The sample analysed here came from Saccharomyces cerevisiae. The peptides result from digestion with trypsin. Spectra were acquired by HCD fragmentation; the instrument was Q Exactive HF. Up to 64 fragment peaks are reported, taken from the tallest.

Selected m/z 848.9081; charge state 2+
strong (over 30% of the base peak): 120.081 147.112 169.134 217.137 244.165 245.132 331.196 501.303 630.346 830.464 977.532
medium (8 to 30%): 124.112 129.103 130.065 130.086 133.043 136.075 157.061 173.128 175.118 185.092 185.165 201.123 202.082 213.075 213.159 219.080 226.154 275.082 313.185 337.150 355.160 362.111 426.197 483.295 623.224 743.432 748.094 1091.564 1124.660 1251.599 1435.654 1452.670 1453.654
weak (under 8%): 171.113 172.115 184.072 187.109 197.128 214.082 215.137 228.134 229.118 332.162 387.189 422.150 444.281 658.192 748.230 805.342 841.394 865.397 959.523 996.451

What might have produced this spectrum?
IMSNC[Carbamidomethyl]NFSIEGLSPK (prob. 0.99)

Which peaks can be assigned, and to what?
imm. F (120.081) | y1-H2O+ (129.103) | y1-NH3+ (130.086) | imm. C(cam) (133.043) | y1+ (147.112) | internal GL (171.113) | internal SI-CO (173.128) | internal SN-H2O (184.072) | internal SP (185.092) | internal SI (201.123) | internal SN (202.082) | a2+ (217.137) | internal MS (219.080) | y2-H2O+ (226.154) | y2+ (244.165) | b2+ (245.132) | internal NC[Carbamidomethyl] (275.082) | y3-H2O+ (313.185) | y3+ (331.196) | b3+ (332.162) | internal SNC[Carbamidomethyl] (362.111) | internal SIEG (387.189) | internal C[Carbamidomethyl]NF (422.150) | y4+ (444.281) | y5-H2O+ (483.295) | y5+ (501.303) | y6+ (630.346) | y7+ (743.432) | y8+ (830.464) | y9-H2O+ (959.523) | y9+ (977.532) | y10+ (1091.564) | y11+ (1251.599) | b13-H2O+ (1435.654) | y13+ (1452.670) | b13+ (1453.654)

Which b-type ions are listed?
b2, b3 and b13.

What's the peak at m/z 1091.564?
What appears at m/z 1091.564 is y10+, namely the last 10 residues (NFSIEGLSPK), charge 1+.

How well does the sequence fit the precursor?
Theoretical m/z 848.9053; mass error +3.3 ppm.